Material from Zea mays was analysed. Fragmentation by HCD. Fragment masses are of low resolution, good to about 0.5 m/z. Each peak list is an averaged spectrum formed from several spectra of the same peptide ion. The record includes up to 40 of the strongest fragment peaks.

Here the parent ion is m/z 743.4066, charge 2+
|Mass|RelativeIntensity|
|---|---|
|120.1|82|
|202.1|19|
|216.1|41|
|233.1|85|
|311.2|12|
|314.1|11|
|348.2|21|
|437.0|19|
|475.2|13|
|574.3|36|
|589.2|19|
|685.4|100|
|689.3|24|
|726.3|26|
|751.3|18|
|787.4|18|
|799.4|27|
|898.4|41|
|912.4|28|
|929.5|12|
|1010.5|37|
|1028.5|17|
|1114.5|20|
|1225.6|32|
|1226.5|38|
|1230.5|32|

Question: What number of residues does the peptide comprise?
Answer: Residue count: 13.

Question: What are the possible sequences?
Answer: FLSQLHADISNLK
P(correct): 99%
Alternatives: none found

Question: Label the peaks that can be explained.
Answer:
a2	233.1
b3	348.2
y5	574.3
b5	589.2
y6	689.3
b6	726.3
b8	912.4
y9	1010.5
y11	1225.6
b11	1226.5